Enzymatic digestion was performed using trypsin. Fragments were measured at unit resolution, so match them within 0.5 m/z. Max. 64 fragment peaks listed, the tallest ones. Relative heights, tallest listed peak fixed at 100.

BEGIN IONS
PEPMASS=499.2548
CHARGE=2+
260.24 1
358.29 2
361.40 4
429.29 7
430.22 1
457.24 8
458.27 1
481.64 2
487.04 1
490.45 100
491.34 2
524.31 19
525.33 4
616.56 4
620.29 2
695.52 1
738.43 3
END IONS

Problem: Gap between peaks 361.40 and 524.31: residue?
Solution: Difference 162.91, in line with tyrosine (Y) (residue mass 163.06).

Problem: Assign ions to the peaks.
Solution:
361.40  y3
524.31  y4
457.24  b4-NH3
620.29  b5-NH3
490.45  p-H2O^2
458.27  b4-NH3 iso1
525.33  y4 iso1

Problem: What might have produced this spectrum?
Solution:
1) QMDVYTIK (prob. 0.99)

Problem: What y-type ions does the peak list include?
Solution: y3 and y4.

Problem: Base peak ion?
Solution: What appears at m/z 490.45 is p-H2O^2, namely the whole peptide after loss of water.